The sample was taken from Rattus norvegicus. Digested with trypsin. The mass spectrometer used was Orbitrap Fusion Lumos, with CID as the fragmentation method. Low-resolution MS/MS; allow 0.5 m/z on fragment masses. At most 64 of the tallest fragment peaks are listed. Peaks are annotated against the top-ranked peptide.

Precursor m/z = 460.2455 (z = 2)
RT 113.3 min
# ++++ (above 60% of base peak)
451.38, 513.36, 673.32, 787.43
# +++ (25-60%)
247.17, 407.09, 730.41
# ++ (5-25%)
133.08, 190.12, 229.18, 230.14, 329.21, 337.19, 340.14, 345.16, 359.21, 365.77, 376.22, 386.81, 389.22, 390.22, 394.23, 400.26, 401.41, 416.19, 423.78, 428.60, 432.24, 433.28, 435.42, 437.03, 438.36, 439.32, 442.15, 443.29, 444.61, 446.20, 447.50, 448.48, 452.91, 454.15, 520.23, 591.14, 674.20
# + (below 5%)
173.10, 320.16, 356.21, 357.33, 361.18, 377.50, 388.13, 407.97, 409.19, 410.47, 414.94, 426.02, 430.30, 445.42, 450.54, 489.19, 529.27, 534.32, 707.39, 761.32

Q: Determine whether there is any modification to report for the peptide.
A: Yes, the peptide carries a TMT 6/10/11-plex tag on the N-terminus and carbamidomethylation on C4.

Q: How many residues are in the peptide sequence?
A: A total of 7 residues.

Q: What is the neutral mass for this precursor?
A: Multiplying (m/z − 1.00728) by 2 gives a neutral mass of 918.476 Da.

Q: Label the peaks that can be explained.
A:
133.08 → y1
173.10 → y2-NH3
190.12 → y2
229.18 → y3-H2O
230.14 → y3-NH3
247.17 → y3
329.21 → b1
400.26 → b2
407.09 → y4
407.97 → y4 iso1
451.38 → parent-H2O++
513.36 → b3
520.23 → y5
673.32 → b4
674.20 → b4 iso1
730.41 → b5
787.43 → b6

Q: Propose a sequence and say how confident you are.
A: [TMT6plex]-VALC[Carbamidomethyl]GGN
P(correct): 0.99
Not ruled out: none close

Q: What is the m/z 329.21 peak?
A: You are looking at b1 at m/z 329.21, which corresponds to the first residue (V), charge 1+.

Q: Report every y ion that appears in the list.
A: y1, y2, y3, y4 and y5.

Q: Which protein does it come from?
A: Annexin A1 (Anxa1, P07150), residues 340 to 346.